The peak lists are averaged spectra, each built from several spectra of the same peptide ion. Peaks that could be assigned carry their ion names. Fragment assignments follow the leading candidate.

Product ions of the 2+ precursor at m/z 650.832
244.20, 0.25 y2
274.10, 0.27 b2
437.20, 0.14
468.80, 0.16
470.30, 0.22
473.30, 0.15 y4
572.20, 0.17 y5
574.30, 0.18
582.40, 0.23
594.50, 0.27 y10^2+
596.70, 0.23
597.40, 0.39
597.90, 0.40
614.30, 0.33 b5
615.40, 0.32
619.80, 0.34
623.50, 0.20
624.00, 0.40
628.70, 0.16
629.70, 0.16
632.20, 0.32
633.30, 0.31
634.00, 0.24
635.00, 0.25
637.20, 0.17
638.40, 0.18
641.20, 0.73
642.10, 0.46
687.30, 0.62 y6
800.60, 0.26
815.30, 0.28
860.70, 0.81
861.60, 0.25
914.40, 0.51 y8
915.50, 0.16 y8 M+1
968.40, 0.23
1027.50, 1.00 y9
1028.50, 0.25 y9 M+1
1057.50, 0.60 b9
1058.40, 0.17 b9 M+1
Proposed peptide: IC[Carbamidomethyl]LNIDVNDPK
Match confidence: 99%
Molecular formula: C55H93N15O19S
Calculated mass: 1299.6493 Da
Bonds covered: 7 of 10
Residues the ladder does not order: N4-I5, N8-D9, P10-K11

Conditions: The sample derives from Schizosaccharomyces pombe. For these spectra the fragmentation method was CID. The fragment scans are low resolution (about ±0.5 m/z).